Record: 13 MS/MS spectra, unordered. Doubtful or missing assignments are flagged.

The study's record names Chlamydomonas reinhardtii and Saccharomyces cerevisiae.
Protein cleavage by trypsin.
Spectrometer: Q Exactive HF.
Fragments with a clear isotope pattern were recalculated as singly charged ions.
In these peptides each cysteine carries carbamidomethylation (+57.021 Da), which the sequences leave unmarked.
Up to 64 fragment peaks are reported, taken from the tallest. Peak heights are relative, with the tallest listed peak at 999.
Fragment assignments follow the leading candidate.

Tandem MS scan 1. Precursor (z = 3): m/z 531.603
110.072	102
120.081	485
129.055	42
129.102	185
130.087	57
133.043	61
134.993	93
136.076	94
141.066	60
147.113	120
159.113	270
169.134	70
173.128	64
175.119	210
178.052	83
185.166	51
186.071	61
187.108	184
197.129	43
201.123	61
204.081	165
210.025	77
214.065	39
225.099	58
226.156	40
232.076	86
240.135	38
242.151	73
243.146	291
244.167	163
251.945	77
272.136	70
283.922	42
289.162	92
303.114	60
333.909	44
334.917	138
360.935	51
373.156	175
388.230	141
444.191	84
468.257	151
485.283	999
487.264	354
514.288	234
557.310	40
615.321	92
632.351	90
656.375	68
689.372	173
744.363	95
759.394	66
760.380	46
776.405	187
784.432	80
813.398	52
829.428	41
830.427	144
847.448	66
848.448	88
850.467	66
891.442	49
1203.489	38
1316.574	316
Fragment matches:
175.12,y1
242.15,b2
485.28,b4
243.15,b4++
468.26,b4-NH3
First choice: QLSRTNNSTMERR
Probability: 80%
Measured neutral mass: 1591.787 Da

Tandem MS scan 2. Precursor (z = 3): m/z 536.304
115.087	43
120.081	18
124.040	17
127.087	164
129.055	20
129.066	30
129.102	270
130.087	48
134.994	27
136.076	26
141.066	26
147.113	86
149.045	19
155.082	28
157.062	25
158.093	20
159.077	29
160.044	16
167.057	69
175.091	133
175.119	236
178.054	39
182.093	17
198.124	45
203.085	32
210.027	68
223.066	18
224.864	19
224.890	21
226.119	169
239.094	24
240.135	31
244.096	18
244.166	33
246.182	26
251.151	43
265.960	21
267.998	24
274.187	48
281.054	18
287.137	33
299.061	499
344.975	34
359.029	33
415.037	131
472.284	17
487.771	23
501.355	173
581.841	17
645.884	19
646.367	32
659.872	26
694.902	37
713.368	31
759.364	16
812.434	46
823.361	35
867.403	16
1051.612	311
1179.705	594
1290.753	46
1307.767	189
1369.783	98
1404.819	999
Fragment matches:
175.12,y1
1051.61,y10
1179.71,y11
1307.77,y12
1404.82,y13
203.09,b2
158.09,y1-NH3
581.84,y11-NH3++
175.09,a2
198.12,internal-PQ-CO
226.12,internal-PQ
First choice: AMPQKGGNAPRPVKR
Probability: 90%
PTMs: none | Bonds covered: 5 of 14 | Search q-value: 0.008 | Measured neutral mass: 1605.890 Da

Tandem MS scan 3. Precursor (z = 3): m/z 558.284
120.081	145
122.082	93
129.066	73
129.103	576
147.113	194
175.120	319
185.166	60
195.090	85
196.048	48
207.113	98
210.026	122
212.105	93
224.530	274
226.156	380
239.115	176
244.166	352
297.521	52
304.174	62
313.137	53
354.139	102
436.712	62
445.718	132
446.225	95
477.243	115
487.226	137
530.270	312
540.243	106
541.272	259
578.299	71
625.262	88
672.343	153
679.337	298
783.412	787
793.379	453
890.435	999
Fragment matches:
175.12,y1
477.24,y4
679.34,y6
793.38,y7
890.44,y8
445.72,y8++
487.23,b4
783.41,b7
436.71,y8-H2O++
212.11,internal-PN
226.16,internal-PK
First choice: SRENAPKPNTTSQSR
Probability: 99%
PTMs: none | Bonds covered: 6 of 14 | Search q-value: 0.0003 | Measured neutral mass: 1671.830 Da

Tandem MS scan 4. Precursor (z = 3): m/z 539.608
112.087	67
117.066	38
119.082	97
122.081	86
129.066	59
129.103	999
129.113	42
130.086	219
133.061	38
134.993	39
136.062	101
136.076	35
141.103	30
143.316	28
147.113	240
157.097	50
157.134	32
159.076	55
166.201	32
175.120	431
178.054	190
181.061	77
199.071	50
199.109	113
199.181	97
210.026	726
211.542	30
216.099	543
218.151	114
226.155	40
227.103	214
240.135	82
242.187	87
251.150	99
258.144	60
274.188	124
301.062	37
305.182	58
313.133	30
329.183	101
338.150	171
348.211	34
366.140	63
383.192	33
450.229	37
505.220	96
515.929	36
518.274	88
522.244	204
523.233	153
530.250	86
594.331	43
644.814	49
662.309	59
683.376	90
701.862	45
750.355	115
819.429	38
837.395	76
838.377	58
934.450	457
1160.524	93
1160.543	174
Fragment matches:
147.11,y1
305.18,y3
837.40,y8
934.45,y9
1160.54,y11
216.10,b2
329.18,b3
683.38,b6
129.10,y1-H2O
130.09,y1-NH3
199.07,b2-NH3
First choice: SQLKPEPSSDKDASK
Probability: 99%
PTMs: none | Bonds covered: 7 of 14 | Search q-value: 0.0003 | Measured neutral mass: 1615.802 Da

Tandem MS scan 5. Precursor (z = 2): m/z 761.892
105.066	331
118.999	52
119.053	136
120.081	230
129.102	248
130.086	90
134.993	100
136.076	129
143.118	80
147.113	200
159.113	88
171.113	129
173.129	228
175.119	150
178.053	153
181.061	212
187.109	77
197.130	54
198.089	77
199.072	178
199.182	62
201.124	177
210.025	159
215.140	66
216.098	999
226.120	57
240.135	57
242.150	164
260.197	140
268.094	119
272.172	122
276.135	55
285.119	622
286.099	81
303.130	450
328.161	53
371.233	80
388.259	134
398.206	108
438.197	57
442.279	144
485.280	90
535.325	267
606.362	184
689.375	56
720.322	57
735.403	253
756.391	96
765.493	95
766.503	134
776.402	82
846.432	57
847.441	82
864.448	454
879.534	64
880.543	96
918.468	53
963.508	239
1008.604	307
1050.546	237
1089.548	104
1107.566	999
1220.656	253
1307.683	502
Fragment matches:
147.11,y1
260.20,y2
388.26,y3
535.33,y4
606.36,y5
735.40,y6
864.45,y7
963.51,y8
1050.55,y9
1107.57,y10
1220.66,y11
1307.68,y12
216.10,b2
303.13,b3
129.10,y1-H2O
130.09,y1-NH3
371.23,y3-NH3
846.43,y7-H2O
1089.55,y10-H2O
198.09,b2-H2O
199.07,b2-NH3
285.12,b3-H2O
398.21,b4-H2O
143.12,internal-LG-CO
159.11,internal-SV-CO
171.11,internal-LG
173.13,internal-SL-CO
187.11,internal-SV
201.12,internal-SL
242.15,internal-QL
276.14,internal-FQ
120.08,F immonium
First choice: SQSLGSVEEAFQLK
Probability: 99%
PTMs: none | Bonds covered: 12 of 13 | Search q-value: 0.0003 | Measured neutral mass: 1521.769 Da

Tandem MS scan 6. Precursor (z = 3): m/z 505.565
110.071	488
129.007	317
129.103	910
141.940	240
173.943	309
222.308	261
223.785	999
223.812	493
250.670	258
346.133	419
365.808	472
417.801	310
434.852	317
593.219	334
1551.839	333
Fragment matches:
110.07,H immonium
First choice: KHAEDEVSDGANSR
Probability: 60%
Measured neutral mass: 1513.673 Da

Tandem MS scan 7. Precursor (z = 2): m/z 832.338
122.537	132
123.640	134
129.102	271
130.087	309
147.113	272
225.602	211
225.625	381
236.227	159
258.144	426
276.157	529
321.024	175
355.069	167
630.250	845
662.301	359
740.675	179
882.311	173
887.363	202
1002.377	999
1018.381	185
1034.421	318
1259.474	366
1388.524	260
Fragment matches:
147.11,y1
276.16,y2
662.30,y6
1034.42,y9
630.25,b5
887.36,b7
1002.38,b8
1259.47,b11
1388.52,b12
129.10,y1-H2O
130.09,y1-NH3
258.14,y2-H2O
First choice: NRDEDQEDAGEEEK
Probability: 90%
PTMs: none | Bonds covered: 6 of 13 | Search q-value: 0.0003 | Measured neutral mass: 1662.661 Da

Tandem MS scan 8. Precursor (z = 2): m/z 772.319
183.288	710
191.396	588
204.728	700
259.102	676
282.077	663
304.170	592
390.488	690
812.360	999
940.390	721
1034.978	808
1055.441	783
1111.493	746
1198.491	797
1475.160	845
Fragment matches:
940.39,y7
First choice: (+42.01)-MWLMYECPDTR
Probability: 60%
Measured neutral mass: 1542.623 Da

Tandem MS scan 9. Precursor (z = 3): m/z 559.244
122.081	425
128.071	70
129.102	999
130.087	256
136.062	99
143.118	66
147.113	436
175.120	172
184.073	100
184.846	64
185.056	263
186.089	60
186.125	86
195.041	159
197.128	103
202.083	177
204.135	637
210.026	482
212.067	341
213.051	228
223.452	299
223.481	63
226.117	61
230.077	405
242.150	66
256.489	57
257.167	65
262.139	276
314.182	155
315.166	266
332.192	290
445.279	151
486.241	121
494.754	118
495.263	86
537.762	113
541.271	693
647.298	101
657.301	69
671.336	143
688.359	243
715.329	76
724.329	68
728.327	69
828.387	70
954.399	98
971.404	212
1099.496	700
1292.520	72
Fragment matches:
147.11,y1
204.14,y2
332.19,y3
445.28,y4
688.36,y6
494.75,y9++
230.08,b2
129.10,y1-H2O
130.09,y1-NH3
186.13,y2-H2O
314.18,y3-H2O
315.17,y3-NH3
671.34,y6-NH3
486.24,y9-NH3++
212.07,b2-H2O
213.05,b2-NH3
202.08,a2
First choice: DNNNDDGDKQDIQGK
Probability: 99%
PTMs: none | Bonds covered: 7 of 14 | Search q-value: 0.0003 | Measured neutral mass: 1674.710 Da

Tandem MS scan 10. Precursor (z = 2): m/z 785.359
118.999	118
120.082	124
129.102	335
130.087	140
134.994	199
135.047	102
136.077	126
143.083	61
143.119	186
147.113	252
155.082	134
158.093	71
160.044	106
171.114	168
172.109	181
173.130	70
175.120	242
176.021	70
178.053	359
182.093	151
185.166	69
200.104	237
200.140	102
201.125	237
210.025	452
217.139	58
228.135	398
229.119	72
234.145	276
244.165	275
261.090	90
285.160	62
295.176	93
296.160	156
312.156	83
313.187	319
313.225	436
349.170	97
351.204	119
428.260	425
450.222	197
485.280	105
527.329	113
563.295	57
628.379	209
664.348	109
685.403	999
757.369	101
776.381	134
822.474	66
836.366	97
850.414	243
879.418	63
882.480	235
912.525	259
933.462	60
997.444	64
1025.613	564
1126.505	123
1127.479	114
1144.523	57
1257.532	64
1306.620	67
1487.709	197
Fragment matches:
147.11,y1
234.15,y2
349.17,y3
450.22,y4
563.30,y5
664.35,y6
850.41,y8
997.44,y9
1126.51,y10
1257.53,y11
200.10,b2
313.19,b3
129.10,y1-H2O
130.09,y1-NH3
1306.62,y12-CH4SO
182.09,b2-H2O
295.18,b3-H2O
296.16,b3-NH3
172.11,a2
First choice: QALMEM(+15.99)ADTLTDSK
Probability: 99%
PTMs: oxidation on M6 | Bonds covered: 11 of 13 | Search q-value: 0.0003 | Measured neutral mass: 1568.703 Da

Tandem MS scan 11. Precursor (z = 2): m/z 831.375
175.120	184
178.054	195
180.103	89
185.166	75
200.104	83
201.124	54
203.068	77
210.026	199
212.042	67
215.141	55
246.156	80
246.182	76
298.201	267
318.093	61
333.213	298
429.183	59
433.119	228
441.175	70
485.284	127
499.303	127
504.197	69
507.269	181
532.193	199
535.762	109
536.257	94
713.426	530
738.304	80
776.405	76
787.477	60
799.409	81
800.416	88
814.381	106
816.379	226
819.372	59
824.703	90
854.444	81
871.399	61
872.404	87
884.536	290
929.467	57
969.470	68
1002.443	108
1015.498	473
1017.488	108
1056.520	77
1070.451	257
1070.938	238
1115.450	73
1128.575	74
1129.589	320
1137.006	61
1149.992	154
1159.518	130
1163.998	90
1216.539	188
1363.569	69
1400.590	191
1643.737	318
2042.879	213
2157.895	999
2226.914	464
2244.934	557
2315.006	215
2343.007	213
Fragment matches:
175.12,y1
507.27,y4
854.44,y7
969.47,y8
1056.52,y9
1216.54,y10
1363.57,y11
200.10,b2
429.18,b4-NH3
First choice: QAVM(+15.99)CSDYAIGQFR
Probability: 90%
PTMs: oxidation on M4 | Bonds covered: 8 of 13 | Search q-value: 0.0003 | Measured neutral mass: 1660.735 Da

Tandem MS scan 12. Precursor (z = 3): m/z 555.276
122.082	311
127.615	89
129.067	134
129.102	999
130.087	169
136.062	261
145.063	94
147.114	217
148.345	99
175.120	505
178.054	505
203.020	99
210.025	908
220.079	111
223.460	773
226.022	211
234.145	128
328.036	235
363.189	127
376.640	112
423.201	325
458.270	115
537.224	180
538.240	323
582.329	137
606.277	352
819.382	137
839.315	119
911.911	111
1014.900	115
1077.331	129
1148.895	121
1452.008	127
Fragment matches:
147.11,y1
234.15,y2
363.19,y3
606.28,y5
819.38,y7
129.10,y1-H2O
130.09,y1-NH3
582.33,b5-H2O
First choice: KLDKDTSGNVNEESK
Probability: 90%
PTMs: none | Bonds covered: 5 of 14 | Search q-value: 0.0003 | Measured neutral mass: 1662.806 Da

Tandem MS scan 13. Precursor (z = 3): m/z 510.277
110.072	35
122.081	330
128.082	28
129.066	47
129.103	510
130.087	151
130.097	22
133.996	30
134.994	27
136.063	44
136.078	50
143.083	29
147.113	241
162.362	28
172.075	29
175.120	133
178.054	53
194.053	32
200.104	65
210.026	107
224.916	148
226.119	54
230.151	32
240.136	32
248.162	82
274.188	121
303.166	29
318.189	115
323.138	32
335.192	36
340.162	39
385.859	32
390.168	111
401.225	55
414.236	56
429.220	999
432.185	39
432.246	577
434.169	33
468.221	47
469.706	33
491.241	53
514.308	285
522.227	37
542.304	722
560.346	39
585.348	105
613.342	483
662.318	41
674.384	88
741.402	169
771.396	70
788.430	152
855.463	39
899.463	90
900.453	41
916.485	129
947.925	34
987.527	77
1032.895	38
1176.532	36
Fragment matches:
147.11,y1
248.16,y2
335.19,y3
432.25,y4
560.35,y5
674.38,y6
788.43,y7
916.49,y8
987.53,y9
429.22,b4
542.30,b5
613.34,b6
741.40,b7
129.10,y1-H2O
130.09,y1-NH3
230.15,y2-H2O
414.24,y4-H2O
771.40,y7-NH3
899.46,y8-NH3
401.23,a4
514.31,a5
585.35,a6
200.10,internal-AQ
First choice: RGSQIAQNNKPSTK
Probability: 99%
PTMs: none | Bonds covered: 10 of 13 | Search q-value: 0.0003 | Measured neutral mass: 1527.809 Da